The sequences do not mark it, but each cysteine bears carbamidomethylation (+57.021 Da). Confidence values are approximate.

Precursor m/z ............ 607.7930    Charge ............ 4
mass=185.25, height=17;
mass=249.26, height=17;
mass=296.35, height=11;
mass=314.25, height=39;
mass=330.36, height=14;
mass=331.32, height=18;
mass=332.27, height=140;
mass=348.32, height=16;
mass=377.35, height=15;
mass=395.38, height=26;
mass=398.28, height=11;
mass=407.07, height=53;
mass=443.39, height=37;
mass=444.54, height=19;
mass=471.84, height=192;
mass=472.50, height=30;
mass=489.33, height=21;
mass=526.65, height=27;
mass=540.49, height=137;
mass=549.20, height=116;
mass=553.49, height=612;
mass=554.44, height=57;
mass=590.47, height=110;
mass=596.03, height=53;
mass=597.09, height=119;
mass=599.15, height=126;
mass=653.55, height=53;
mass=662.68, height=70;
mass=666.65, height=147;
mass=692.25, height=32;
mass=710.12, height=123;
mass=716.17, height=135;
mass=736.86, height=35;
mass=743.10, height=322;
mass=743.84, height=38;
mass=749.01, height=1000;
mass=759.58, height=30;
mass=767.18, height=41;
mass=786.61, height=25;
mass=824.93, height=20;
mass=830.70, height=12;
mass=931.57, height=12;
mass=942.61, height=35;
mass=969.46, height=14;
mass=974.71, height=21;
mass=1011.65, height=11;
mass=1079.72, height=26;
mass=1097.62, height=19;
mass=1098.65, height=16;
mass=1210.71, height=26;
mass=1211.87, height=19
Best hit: AIVAHCEDNSLIYGGAMHEGKR
How sure: 0.99
Alternatives: none found
Mods: only the fixed ones; Formula: C102H162N32O33S2; Error: +0.2 ppm; Bonds covered: 11 of 21; Taxon: Staphylococcus aureus; Observed mass: 2427.143 Da; Stretches of unproven order: V3-A4, H5-D8, G15-H18, E19-R22
Ion assignments: 407.07 = y11³⁺ | 443.39 = y8²⁺ | 471.84 = y9²⁺ | 489.33 = y4 | 540.49 = b10-H2O²⁺ | 549.20 = b10²⁺ | 553.49 = y10²⁺ | 597.09 = b11-H2O²⁺ | 653.55 = b12-H2O²⁺ | 662.68 = b12²⁺ | 666.65 = y12²⁺ | 692.25 = y18³⁺ | 710.12 = y13²⁺ | 743.84 = b13²⁺ | 749.01 = y20³⁺ | 767.18 = y14²⁺ | 786.61 = y21³⁺ | 942.61 = y9 | 1210.71 = b11 | 1211.87 = b11 M+1

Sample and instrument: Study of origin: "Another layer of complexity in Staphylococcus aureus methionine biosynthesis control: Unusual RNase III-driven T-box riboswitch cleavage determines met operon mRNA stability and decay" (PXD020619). Taxon: Staphylococcus aureus subsp. aureus str. Newman. The sample: strain: Newman; material: cells; medium: chemically defined medium without methionine; treatment: methionine addition after methionine deprivation; dose: 10 mM methionine. enzyme=trypsin. Fragment tolerance: 0.5 m/z.